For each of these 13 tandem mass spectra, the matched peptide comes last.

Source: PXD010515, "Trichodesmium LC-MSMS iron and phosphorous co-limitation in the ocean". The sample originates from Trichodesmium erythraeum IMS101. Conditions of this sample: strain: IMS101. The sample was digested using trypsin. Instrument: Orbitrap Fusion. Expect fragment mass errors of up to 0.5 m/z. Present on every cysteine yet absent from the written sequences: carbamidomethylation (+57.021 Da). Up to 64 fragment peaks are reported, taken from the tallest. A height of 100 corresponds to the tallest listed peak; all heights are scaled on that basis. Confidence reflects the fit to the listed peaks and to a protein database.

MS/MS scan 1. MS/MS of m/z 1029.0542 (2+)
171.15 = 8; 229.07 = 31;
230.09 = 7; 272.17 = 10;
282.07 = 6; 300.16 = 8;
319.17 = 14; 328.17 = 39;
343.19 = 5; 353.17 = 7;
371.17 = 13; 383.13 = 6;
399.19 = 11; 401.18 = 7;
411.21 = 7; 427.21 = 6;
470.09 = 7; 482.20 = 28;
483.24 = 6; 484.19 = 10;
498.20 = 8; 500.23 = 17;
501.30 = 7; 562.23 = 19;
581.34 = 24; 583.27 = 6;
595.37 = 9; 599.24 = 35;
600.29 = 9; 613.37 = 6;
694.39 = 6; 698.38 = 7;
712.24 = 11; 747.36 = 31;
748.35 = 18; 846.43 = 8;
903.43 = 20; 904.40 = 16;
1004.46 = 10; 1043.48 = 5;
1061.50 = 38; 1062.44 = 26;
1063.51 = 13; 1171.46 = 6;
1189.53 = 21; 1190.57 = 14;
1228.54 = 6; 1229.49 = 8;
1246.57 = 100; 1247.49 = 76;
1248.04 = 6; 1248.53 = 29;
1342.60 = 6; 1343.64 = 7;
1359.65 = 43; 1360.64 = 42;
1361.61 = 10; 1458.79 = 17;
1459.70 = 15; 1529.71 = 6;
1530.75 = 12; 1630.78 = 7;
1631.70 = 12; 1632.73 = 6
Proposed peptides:
- VEVVTAVLGQGTGVGQGSVSGR (confidence 99%)
Marked peaks:
319.17 y(3)
562.23 y(6)
747.36 y(8)
846.43 y(9)
903.43 y(10)
1004.46 y(11)
1061.50 y(12)
1189.53 y(13)
595.37 y(13)^2
1246.57 y(14)
1359.65 y(15)
1458.79 y(16)
1529.71 y(17)
1630.78 y(18)
229.07 b(2)
328.17 b(3)
427.21 b(4)
599.24 b(6)
698.38 b(7)
401.18 y(4)-NH3
1043.48 y(12)-H2O
1171.46 y(13)-H2O
1228.54 y(14)-H2O
1229.49 y(14)-NH3
1342.60 y(15)-NH3
581.34 b(6)-H2O
300.16 a(3)
399.19 a(4)
500.23 a(5)
600.29 b(6) iso1
748.35 y(8) iso1
1062.44 y(12) iso1
1190.57 y(13) iso1
1247.49 y(14) iso1
1360.64 y(15) iso1
1459.70 y(16) iso1

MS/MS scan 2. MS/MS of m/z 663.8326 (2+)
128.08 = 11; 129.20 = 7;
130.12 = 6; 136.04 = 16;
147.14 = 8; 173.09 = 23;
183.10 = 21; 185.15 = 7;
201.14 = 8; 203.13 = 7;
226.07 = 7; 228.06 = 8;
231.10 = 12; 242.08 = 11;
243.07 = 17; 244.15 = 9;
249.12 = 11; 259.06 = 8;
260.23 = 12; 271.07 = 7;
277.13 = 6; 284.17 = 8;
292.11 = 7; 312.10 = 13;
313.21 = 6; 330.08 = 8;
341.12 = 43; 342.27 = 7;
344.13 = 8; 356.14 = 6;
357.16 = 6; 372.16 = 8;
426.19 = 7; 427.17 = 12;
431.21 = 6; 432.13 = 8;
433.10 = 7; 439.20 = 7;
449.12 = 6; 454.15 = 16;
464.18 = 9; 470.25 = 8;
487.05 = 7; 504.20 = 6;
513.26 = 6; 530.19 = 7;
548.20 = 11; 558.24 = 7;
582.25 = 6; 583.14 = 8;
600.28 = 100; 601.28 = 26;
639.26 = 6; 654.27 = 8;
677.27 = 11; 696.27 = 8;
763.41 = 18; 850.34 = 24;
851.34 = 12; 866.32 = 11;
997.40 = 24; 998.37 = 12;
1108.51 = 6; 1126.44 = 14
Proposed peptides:
- VTEFSYPQDIK (confidence 99%)
Marked peaks:
147.14 y(1)
260.23 y(2)
600.28 y(5)
763.41 y(6)
850.34 y(7)
997.40 y(8)
1126.44 y(9)
201.14 b(2)
330.08 b(3)
242.08 y(2)-H2O
243.07 y(2)-NH3
582.25 y(5)-H2O
1108.51 y(9)-H2O
183.10 b(2)-H2O
312.10 b(3)-H2O
173.09 a(2)
449.12 a(4)
136.04 imm. Y
601.28 y(5) iso1
851.34 y(7) iso1
998.37 y(8) iso1

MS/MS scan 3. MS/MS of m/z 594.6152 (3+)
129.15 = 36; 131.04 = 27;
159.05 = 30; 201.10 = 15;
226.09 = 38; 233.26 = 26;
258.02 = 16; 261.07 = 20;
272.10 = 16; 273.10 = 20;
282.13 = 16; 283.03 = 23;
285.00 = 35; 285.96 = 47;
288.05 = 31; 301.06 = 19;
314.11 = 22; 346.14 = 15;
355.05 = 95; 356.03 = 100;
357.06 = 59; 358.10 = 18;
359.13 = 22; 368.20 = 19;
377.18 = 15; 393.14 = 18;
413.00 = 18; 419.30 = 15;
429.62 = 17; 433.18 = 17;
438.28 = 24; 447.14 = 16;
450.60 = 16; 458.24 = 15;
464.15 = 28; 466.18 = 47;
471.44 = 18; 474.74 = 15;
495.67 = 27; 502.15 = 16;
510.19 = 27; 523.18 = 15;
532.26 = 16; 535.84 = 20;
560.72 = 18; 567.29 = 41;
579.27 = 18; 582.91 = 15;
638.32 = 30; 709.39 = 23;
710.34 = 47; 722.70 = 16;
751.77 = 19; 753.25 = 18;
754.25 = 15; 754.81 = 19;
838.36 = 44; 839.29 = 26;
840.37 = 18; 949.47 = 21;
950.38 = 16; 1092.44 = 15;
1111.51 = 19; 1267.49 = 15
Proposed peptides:
- SAEAANQGSQEAATYGVK (confidence 90%)
Marked peaks:
466.18 y(4)
567.29 y(5)
638.32 y(6)
709.39 y(7)
838.36 y(8)
159.05 b(2)
288.05 b(3)
359.13 b(4)
129.15 y(1)-H2O
949.47 y(9)-NH3
474.74 y(9)-H2O^2
131.04 a(2)
839.29 y(8) iso1
950.38 y(9)-NH3 iso1

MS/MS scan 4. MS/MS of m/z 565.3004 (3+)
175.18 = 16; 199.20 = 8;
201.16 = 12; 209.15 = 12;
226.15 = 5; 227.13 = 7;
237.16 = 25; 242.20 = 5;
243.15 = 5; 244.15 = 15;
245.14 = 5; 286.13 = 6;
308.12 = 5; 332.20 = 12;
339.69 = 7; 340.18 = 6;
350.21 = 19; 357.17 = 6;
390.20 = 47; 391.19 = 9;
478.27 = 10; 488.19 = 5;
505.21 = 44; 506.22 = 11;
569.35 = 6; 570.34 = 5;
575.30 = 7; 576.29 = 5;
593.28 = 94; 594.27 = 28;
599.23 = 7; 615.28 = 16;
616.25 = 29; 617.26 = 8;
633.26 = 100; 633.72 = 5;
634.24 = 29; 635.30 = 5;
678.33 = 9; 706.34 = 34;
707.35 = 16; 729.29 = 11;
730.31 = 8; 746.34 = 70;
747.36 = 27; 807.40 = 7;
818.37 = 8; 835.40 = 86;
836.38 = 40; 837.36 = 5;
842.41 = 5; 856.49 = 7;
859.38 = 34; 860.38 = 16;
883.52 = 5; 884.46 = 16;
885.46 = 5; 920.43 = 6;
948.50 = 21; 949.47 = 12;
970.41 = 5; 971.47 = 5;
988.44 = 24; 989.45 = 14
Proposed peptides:
- HVIQDIELLQDSQR (confidence 99%)
Marked peaks:
175.18 y(1)
390.20 y(3)
505.21 y(4)
633.26 y(5)
746.34 y(6)
859.38 y(7)
988.44 y(8)
237.16 b(2)
350.21 b(3)
478.27 b(4)
593.28 b(5)
706.34 b(6)
835.40 b(7)
948.50 b(8)
286.13 y(2)-NH3
488.19 y(4)-NH3
615.28 y(5)-H2O
616.25 y(5)-NH3
842.41 y(7)-NH3
971.47 y(8)-NH3
332.20 b(3)-H2O
575.30 b(5)-H2O
818.37 b(7)-NH3
209.15 a(2)
678.33 a(6)
729.29 y(6)-NH3 or y(12)^2
391.19 y(3) iso1
506.22 y(4) iso1
594.27 b(5) iso1
617.26 y(5)-NH3 iso1
707.35 b(6) iso1
747.36 y(6) iso1
836.38 b(7) iso1
860.38 y(7) iso1
949.47 b(8) iso1
989.45 y(8) iso1

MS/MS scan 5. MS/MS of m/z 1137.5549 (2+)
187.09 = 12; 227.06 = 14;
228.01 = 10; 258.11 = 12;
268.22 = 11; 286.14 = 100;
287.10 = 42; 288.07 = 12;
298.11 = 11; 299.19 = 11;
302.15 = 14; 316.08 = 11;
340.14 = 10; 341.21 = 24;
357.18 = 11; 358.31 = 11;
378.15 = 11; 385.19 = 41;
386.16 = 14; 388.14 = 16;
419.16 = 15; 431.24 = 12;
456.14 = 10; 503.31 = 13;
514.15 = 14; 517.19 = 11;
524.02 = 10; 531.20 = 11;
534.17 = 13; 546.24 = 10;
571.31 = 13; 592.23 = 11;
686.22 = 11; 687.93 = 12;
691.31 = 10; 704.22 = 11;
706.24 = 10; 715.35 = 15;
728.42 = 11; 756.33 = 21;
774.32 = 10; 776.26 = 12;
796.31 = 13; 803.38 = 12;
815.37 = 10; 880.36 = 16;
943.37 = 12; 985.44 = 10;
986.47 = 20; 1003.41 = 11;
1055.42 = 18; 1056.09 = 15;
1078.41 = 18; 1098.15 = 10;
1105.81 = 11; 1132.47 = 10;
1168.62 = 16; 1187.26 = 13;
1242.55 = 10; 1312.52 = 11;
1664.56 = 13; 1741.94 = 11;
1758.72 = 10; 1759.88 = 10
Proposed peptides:
- VWVMPEGYGSLLWTEANHGK (confidence 90%)
Marked peaks:
341.21 y(3)
756.33 y(7)
1055.42 y(9)
1168.62 y(10)
1312.52 y(12)
1758.72 y(16)
286.14 b(2)
385.19 b(3)
187.09 y(2)-NH3
258.11 a(2)
357.18 a(3)
386.16 b(3) iso1
1759.88 y(16) iso1

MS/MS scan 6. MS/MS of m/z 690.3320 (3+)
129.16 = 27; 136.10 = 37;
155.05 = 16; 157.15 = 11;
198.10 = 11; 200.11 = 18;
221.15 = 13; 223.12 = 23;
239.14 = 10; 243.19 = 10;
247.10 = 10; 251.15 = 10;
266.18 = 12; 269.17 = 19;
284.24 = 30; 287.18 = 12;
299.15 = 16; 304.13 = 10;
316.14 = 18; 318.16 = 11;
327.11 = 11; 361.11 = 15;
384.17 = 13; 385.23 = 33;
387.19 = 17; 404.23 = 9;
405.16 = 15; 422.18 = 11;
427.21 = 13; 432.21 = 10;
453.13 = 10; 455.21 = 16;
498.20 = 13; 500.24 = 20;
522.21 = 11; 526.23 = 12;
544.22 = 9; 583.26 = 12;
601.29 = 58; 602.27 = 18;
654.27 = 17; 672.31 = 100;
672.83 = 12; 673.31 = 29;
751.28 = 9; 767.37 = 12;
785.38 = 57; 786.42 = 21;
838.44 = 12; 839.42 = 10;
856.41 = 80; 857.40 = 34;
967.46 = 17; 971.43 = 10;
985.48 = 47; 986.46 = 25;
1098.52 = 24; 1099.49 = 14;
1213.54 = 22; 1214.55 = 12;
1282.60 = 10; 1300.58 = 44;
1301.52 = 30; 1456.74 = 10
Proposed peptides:
- AGASYYGVSDLEALATDTHK (confidence 99%)
Marked peaks:
284.24 y(2)
385.23 y(3)
500.24 y(4)
601.29 y(5)
672.31 y(6)
785.38 y(7)
985.48 y(9)
1098.52 y(10)
1300.58 y(12)
1456.74 y(14)
200.11 b(3)
287.18 b(4)
971.43 b(10)
266.18 y(2)-H2O
583.26 y(5)-H2O
654.27 y(6)-H2O
767.37 y(7)-H2O
967.46 y(9)-H2O
1282.60 y(12)-H2O
269.17 b(4)-H2O
432.21 b(5)-H2O
751.28 b(8)-H2O
422.18 a(5)
129.16 b(2) or y(1)-H2O
838.44 y(8)-H2O or b(9)-H2O
856.41 y(8) or b(9)
1213.54 b(12) or y(11)
136.10 imm. Y
602.27 y(5) iso1
786.42 y(7) iso1
986.46 y(9) iso1
1099.49 y(10) iso1
1301.52 y(12) iso1

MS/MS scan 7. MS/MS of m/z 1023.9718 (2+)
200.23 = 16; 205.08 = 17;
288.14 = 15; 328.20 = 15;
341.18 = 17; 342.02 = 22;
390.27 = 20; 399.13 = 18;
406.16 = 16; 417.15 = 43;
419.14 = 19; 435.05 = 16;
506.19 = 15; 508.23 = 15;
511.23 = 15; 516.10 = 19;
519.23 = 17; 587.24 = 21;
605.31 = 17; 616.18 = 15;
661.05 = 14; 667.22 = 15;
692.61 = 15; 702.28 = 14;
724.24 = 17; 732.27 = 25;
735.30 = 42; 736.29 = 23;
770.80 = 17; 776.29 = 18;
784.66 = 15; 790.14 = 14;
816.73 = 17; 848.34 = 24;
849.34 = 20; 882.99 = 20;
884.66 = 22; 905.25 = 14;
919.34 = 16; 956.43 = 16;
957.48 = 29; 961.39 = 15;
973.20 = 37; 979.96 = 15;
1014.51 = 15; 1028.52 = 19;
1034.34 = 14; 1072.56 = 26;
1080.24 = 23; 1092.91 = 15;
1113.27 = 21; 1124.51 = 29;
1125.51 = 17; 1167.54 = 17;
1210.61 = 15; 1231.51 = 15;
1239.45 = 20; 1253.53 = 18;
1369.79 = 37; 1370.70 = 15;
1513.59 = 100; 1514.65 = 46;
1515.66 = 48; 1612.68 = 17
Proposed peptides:
- ETGM(ox)VPYEYLLSESQER (confidence 99%)
Marked peaks:
519.23 y(4)
735.30 y(6)
848.34 y(7)
961.39 y(8)
1124.51 y(9)
1253.53 y(10)
1513.59 y(12)
1612.68 y(13)
288.14 b(3)
435.05 b(4)
417.15 b(4)-H2O
516.10 b(5)-H2O
776.29 b(7)-H2O
905.25 b(8)-H2O
506.19 a(5)
736.29 y(6) iso1
1125.51 y(9) iso1
1514.65 y(12) iso1

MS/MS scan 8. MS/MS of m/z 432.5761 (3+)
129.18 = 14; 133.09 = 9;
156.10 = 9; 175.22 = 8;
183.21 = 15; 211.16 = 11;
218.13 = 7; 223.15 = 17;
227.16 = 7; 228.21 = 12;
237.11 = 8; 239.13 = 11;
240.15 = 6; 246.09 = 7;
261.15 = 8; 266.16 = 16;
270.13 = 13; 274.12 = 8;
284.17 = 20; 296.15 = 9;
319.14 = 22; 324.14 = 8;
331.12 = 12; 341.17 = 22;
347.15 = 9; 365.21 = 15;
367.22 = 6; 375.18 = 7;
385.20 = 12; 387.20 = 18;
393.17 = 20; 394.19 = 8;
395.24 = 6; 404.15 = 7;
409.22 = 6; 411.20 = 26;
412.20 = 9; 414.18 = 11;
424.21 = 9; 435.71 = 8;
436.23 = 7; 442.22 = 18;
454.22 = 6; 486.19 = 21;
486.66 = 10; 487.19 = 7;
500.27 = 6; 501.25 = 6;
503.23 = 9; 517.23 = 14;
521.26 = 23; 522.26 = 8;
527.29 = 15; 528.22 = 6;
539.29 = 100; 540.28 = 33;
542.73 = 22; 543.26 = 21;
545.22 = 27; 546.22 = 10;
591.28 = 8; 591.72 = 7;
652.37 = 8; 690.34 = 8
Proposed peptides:
- TGCLLVIPGTHK (confidence 99%)
Marked peaks:
284.17 y(2)
385.20 y(3)
442.22 y(4)
539.29 y(5)
652.37 y(6)
319.14 b(3)
545.22 b(5)
266.16 y(2)-H2O
521.26 y(5)-H2O
414.18 b(4)-H2O
527.29 b(5)-H2O
404.15 a(4)
517.23 a(5)
528.22 b(5)-H2O iso1
540.28 y(5) iso1
546.22 b(5) iso1

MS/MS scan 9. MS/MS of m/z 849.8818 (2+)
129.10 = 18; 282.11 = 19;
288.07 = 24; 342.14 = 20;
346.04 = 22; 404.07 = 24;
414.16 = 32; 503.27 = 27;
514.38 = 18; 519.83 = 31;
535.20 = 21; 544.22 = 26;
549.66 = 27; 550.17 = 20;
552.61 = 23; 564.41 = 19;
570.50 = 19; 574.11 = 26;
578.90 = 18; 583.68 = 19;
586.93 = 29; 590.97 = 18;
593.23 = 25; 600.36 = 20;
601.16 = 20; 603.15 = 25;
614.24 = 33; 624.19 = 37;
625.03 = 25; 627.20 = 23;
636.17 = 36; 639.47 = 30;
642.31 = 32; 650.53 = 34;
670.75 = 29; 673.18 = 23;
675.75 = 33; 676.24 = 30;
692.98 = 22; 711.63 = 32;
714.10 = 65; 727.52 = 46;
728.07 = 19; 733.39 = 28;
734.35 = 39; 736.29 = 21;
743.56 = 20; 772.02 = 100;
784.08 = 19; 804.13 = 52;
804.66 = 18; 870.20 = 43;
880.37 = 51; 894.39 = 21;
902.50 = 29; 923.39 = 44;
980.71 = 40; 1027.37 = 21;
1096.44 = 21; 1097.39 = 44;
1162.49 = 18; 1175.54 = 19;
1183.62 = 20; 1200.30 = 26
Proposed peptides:
- TDANNSSEFGTEIASR (confidence 90%)
Marked peaks:
676.24 y(6)
733.39 y(7)
880.37 y(8)
1096.44 y(10)
1183.62 y(11)
288.07 b(3)
603.15 b(6)
673.18 b(7)-NH3

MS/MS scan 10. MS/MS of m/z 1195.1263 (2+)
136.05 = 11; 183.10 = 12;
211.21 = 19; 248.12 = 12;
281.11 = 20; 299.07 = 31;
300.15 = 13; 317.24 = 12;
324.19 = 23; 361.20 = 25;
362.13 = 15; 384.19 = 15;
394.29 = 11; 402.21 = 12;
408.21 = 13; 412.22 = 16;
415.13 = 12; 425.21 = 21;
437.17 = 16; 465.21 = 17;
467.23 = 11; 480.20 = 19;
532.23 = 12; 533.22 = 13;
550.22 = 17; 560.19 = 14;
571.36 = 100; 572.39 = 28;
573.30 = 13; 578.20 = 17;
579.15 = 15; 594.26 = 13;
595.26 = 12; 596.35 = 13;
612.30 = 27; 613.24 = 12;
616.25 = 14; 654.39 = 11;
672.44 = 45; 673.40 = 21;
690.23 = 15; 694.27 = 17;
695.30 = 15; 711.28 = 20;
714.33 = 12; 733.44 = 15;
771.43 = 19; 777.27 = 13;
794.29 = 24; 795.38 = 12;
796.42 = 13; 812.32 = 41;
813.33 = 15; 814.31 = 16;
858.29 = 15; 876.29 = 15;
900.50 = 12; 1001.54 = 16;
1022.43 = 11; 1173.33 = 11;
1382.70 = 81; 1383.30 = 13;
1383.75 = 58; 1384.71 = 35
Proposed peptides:
- GGTTIGEDYLPLGNTEVTPIITK (confidence 90%)
Marked peaks:
248.12 y(2)
361.20 y(3)
571.36 y(5)
672.44 y(6)
771.43 y(7)
900.50 y(8)
1001.54 y(9)
1382.70 y(13)
317.24 b(4)
616.25 b(7)
654.39 y(6)-H2O
299.07 b(4)-H2O
412.22 b(5)-H2O
876.29 b(9)-H2O
402.21 a(5)
136.05 imm. Y
572.39 y(5) iso1
673.40 y(6) iso1

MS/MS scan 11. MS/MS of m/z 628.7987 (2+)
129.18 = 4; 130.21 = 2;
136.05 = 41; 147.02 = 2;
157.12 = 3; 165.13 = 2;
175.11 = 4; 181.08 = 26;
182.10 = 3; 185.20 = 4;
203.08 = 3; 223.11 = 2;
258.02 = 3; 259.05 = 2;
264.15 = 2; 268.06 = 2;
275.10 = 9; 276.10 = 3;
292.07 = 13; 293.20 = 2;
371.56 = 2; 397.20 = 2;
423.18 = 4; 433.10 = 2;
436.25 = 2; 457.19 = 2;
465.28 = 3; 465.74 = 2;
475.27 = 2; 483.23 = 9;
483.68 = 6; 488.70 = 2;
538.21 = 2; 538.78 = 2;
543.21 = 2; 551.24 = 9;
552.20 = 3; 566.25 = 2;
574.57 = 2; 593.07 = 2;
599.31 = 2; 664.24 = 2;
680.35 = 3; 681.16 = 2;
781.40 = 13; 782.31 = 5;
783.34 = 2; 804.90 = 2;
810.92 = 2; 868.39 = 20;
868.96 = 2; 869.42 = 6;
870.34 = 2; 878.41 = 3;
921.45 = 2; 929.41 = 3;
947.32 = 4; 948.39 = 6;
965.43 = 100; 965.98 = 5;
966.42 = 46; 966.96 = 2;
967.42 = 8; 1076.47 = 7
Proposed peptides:
- YQPSTEQFTR (confidence 99%)
Marked peaks:
175.11 y(1)
276.10 y(2)
423.18 y(3)
551.24 y(4)
680.35 y(5)
781.40 y(6)
868.39 y(7)
965.43 y(8)
483.23 y(8)^2
292.07 b(2)
157.12 y(1)-H2O
948.39 y(8)-NH3
1076.47 y(9)-NH3
275.10 b(2)-NH3
552.20 y(4) iso1
782.31 y(6) iso1

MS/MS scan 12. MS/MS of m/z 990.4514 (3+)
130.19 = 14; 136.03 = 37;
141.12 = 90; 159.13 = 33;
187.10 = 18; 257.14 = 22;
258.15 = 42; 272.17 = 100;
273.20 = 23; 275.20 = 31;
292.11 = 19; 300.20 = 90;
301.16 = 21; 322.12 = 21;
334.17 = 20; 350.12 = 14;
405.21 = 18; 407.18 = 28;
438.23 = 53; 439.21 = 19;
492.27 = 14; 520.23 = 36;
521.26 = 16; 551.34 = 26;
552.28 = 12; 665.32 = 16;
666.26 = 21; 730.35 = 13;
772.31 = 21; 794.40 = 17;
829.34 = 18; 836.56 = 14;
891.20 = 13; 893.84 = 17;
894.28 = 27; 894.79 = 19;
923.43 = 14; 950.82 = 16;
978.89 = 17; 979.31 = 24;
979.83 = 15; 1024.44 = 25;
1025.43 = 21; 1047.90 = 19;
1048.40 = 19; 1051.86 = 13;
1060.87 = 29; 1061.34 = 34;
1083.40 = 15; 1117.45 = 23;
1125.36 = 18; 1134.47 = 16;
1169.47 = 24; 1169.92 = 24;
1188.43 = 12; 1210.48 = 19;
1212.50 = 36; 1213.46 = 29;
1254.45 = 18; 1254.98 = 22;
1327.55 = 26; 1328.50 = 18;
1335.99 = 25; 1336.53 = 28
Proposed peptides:
- IWYGIATAHDFETHDGMTEENLYQK (confidence 99%)
Marked peaks:
275.20 y(2)
438.23 y(3)
551.34 y(4)
665.32 y(5)
794.40 y(6)
923.43 y(7)
1024.44 y(8)
1212.50 y(10)
1327.55 y(11)
979.31 y(16)^2
1047.90 y(17)^2
1083.40 y(18)^2
1169.47 y(20)^2
1254.45 y(22)^2
836.56 y(22)^3
1335.99 y(23)^2
300.20 b(2)
520.23 b(4)
1210.48 b(21)^2
257.14 y(2)-H2O
258.15 y(2)-NH3
272.17 a(2)
492.27 a(4)
136.03 imm. Y
159.13 imm. W
439.21 y(3) iso1
521.26 b(4) iso1
552.28 y(4) iso1
1025.43 y(8) iso1
1213.46 y(10) iso1
1328.50 y(11) iso1

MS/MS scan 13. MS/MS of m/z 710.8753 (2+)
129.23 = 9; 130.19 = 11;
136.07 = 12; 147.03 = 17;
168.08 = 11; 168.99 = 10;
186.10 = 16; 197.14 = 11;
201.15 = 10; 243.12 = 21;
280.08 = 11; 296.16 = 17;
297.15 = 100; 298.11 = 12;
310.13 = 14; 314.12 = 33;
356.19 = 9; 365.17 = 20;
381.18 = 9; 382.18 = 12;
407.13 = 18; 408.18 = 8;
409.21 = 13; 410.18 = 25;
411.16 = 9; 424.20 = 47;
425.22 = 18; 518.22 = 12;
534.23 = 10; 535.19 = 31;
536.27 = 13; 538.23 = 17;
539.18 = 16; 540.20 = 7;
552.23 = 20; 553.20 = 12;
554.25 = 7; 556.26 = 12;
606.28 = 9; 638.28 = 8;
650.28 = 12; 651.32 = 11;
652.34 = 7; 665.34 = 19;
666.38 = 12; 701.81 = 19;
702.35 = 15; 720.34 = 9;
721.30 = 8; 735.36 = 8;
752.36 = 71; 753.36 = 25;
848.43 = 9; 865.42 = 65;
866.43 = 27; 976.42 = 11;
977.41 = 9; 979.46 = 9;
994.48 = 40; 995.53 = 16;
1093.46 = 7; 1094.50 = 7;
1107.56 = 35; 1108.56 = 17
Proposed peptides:
- QGQLELSLQNYK (confidence 99%)
Marked peaks:
147.03 y(1)
310.13 y(2)
424.20 y(3)
552.23 y(4)
665.34 y(5)
752.36 y(6)
865.42 y(7)
994.48 y(8)
1107.56 y(9)
186.10 b(2)
314.12 b(3)
556.26 b(5)
407.13 y(3)-NH3
534.23 y(4)-H2O
535.19 y(4)-NH3
735.36 y(6)-NH3
848.43 y(7)-NH3
168.08 b(2)-H2O
296.16 b(3)-H2O
297.15 b(3)-NH3
409.21 b(4)-H2O
410.18 b(4)-NH3
538.23 b(5)-H2O
979.46 b(9)-H2O
1093.46 b(10)-H2O
1094.50 b(10)-NH3
701.81 prec-H2O^2
136.07 imm. Y
411.16 b(4)-NH3 iso1
425.22 y(3) iso1
536.27 y(4)-NH3 iso1
753.36 y(6) iso1
866.43 y(7) iso1
995.53 y(8) iso1
1108.56 y(9) iso1